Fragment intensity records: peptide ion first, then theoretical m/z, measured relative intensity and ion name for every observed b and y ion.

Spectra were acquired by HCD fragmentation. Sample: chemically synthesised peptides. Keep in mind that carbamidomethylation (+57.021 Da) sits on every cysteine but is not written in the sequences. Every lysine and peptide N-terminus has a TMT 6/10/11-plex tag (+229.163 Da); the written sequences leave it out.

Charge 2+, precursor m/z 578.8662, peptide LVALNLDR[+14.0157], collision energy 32
189.135 = 1.00 y1
304.162 = 0.02 y2
343.254 = 0.33 b1
417.246 = 0.02 y3
442.323 = 0.18 b2
513.360 = 0.16 b3
531.289 = 0.03 y4
626.444 = 0.10 b4
644.373 = 0.03 y5
715.410 = 0.08 y6
740.487 = 0.09 b5
814.478 = 0.13 y7
853.571 = 0.03 b6
968.598 = 0.21 b7

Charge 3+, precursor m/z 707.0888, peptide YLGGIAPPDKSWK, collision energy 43
325.197 = 0.01 y3^2+
376.276 = 0.47 y1
393.234 = 1.00 b1
503.826 = 0.47 y4^2+
506.318 = 0.32 b2
561.340 = 0.05 y5^2+
562.355 = 0.23 y2
563.339 = 0.27 b3
609.866 = 0.15 y6^2+
620.361 = 0.85 b4
649.387 = 0.27 y3
658.392 = 0.50 y7^2+
693.911 = 0.09 y8^2+
733.445 = 0.52 b5
735.940 = 0.02 b10^2+
778.964 = 0.02 y10^2+
779.456 = 0.02 b11^2+
804.482 = 0.38 b6
807.474 = 0.03 y11^2+
864.016 = 0.02 y12^2+
1006.645 = 0.08 y4
1113.614 = 0.05 b9
1121.672 = 0.04 y5
1218.725 = 0.09 y6
1315.777 = 0.11 y7
1386.815 = 0.02 y8

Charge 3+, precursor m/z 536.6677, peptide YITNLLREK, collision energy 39
253.163 = 0.09 y2^2+
331.213 = 0.11 y3^2+
376.276 = 0.69 y1
387.755 = 0.11 y4^2+
393.234 = 0.57 b1
444.297 = 0.10 y5^2+
501.319 = 0.12 y6^2+
505.318 = 1.00 y2
506.318 = 0.70 b2
551.843 = 0.30 y7^2+
552.342 = 0.37 b7^2+
607.365 = 0.28 b3
608.385 = 0.51 y8^2+
616.864 = 0.07 b8^2+
661.419 = 0.05 y3
721.408 = 0.93 b4
774.503 = 0.03 y4
834.492 = 0.35 b5
887.588 = 0.01 y5
947.576 = 0.09 b6
1001.630 = 0.03 y6
1102.678 = 0.05 y7
1103.677 = 0.02 b7
1215.762 = 0.02 y8

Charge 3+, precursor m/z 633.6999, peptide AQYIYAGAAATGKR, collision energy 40
175.119 = 0.05 y1
301.207 = 0.53 b1
381.245 = 0.07 y5^2+
416.764 = 0.05 y6^2+
429.266 = 0.81 b2
452.282 = 0.08 y7^2+
480.793 = 0.03 y8^2+
516.312 = 0.17 y9^2+
592.329 = 1.00 b3
597.843 = 0.27 y10^2+
654.385 = 0.20 y11^2+
690.446 = 0.02 y4
705.413 = 0.69 b4
735.917 = 0.14 y12^2+
761.483 = 0.12 y5
799.946 = 0.17 y13^2+
832.520 = 0.14 y6
868.477 = 0.12 b5
903.557 = 0.14 y7
960.579 = 0.05 y8
996.535 = 0.14 b7
1031.616 = 0.27 y9
1067.572 = 0.05 b8
1138.609 = 0.02 b9
1194.679 = 0.36 y10
1307.763 = 0.12 y11
1470.827 = 0.05 y12

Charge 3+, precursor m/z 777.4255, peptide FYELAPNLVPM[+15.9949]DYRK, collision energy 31
266.692 = 0.03 y2^2+
348.224 = 0.93 y3^2+
376.276 = 0.11 y1
377.239 = 0.21 b1
405.737 = 0.04 y4^2+
527.781 = 0.20 y6^2+
540.302 = 0.12 b2
577.315 = 0.05 y7^2+
633.858 = 0.02 y8^2+
669.345 = 0.27 b3
695.440 = 0.13 y3
739.405 = 0.35 y10^2+
774.924 = 0.12 y11^2+
782.429 = 0.32 b4
810.467 = 0.02 y4
831.466 = 0.11 y12^2+
853.466 = 1.00 b5
895.987 = 0.07 y13^2+
950.518 = 0.01 b6
977.519 = 0.15 y14^2+
1054.555 = 0.47 y6
1064.561 = 0.30 b7
1153.624 = 0.04 y7
1177.646 = 0.18 b8
1276.714 = 0.23 b9
1477.803 = 0.05 y10
1548.841 = 0.01 y11
1635.829 = 0.05 b12

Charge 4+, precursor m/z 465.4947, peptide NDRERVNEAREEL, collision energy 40
132.102 = 0.47 y1
300.833 = 0.21 b5^3+
308.174 = 0.37 b3^2+
344.213 = 0.37 b1
371.870 = 0.30 b7^3+
372.696 = 0.61 b4^2+
414.884 = 0.58 b8^3+
438.564 = 0.38 b9^3+
459.240 = 1.00 b2
467.580 = 0.46 y11^3+
500.280 = 0.22 b6^2+
533.611 = 0.08 b11^3+
546.288 = 0.20 y4
558.294 = 0.08 y9^2+
617.325 = 0.64 y5
621.823 = 0.14 b8^2+
622.815 = 0.21 y10^2+
657.342 = 0.41 b9^2+
746.368 = 0.21 y6
860.411 = 0.18 y7

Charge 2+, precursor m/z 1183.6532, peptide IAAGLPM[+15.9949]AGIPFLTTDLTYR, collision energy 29
175.119 = 0.05 y1
338.182 = 0.02 y2
343.254 = 0.21 b1
414.291 = 0.17 b2
439.230 = 0.03 y3
485.328 = 0.18 b3
542.350 = 0.31 b4
552.314 = 0.25 y4
655.434 = 1.00 b5
667.341 = 0.02 y5
752.487 = 0.01 b6
768.389 = 0.03 y6
856.440 = 0.06 y15^2+
869.436 = 0.06 y7
899.522 = 0.03 b7
970.559 = 0.05 b8
982.520 = 0.04 y8
1012.530 = 0.01 y19^2+
1027.581 = 0.05 b9
1140.665 = 0.26 b10
1226.642 = 0.51 y10
1339.726 = 0.04 y11
1384.786 = 0.02 b12
1396.747 = 0.10 y12
1467.784 = 0.06 y13
1497.870 = 0.02 b13
1614.820 = 0.01 y14
1711.872 = 0.40 y15
1814.992 = 0.04 b16
1824.956 = 0.01 y16
1881.978 = 0.05 y17
1953.015 = 0.03 y18

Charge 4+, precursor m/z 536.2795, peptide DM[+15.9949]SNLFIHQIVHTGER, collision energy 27
175.119 = 0.08 y1
231.619 = 0.01 y4^2+
300.148 = 0.12 y5^2+
345.197 = 0.05 b1
349.683 = 0.02 y6^2+
359.525 = 0.20 y9^3+
361.183 = 0.10 y3
397.219 = 0.13 y10^3+
406.225 = 0.02 y7^2+
446.242 = 0.17 y11^3+
462.231 = 0.33 y4
470.254 = 0.09 y8^2+
483.937 = 0.12 y12^3+
492.233 = 0.14 b2
521.951 = 0.02 y13^3+
538.783 = 1.00 y9^2+
550.962 = 0.02 y14^3+
560.962 = 0.07 b12^3+
579.265 = 0.05 b3
594.645 = 0.02 b13^3+
595.325 = 0.55 y10^2+
599.290 = 0.21 y5
602.305 = 0.05 b8^2+
656.666 = 0.02 b15^3+
666.334 = 0.14 b9^2+
668.860 = 0.53 y11^2+
693.307 = 0.41 b4
698.358 = 0.08 y6
722.876 = 0.12 b10^2+
725.402 = 0.13 y12^2+
772.411 = 0.12 b11^2+
782.423 = 0.02 y13^2+
806.392 = 0.26 b5
811.442 = 0.09 y7
939.501 = 0.10 y8
953.460 = 0.08 b6
1066.544 = 0.03 b7